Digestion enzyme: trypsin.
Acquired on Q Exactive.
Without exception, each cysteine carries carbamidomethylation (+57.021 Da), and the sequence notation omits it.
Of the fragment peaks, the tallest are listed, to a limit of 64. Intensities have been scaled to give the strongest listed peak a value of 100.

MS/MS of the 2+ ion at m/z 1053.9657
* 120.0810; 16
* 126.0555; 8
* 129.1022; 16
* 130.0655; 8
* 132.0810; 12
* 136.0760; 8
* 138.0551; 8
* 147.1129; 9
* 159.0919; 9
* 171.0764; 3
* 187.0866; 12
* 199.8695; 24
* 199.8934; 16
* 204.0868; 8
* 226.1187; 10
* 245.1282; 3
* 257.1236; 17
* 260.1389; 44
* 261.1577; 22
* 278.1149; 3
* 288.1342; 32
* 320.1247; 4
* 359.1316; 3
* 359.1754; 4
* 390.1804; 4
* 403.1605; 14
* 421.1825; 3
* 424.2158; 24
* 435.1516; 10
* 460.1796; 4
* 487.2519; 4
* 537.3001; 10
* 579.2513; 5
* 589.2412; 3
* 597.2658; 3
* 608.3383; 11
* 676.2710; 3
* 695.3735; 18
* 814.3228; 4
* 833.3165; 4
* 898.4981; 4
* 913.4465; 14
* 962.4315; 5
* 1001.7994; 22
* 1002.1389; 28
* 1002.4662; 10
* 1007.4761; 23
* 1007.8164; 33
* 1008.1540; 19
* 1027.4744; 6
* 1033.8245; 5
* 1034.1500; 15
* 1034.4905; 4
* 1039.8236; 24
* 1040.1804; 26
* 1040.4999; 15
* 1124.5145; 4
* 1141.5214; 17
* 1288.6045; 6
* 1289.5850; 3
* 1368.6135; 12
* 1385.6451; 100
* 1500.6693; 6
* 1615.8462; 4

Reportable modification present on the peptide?
No reportable modification.

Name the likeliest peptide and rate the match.
1. TWDGFDPFNNSMSALYNK [very strong]

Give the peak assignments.
1385.6451	y12
260.1389	a2
288.1342	b2
424.2158	y3
261.1577	y2
695.3735	y6
1141.5214	y10
129.1022	y1-H2O
120.0810	Imm-F
403.1605	b3
913.4465	y8
1368.6135	y12-NH3
608.3383	y5
435.1516	int DGFD
537.3001	y4
147.1129	y1
159.0919	Imm-W
136.0760	Imm-Y
1027.4744	y9
1500.6693	y13
1288.6045	y11
320.1247	int DGF
460.1796	b4
1124.5145	y10-NH3
589.2412	b5-H2O
245.1282	int PF
359.1316	int WDG
278.1149	int YN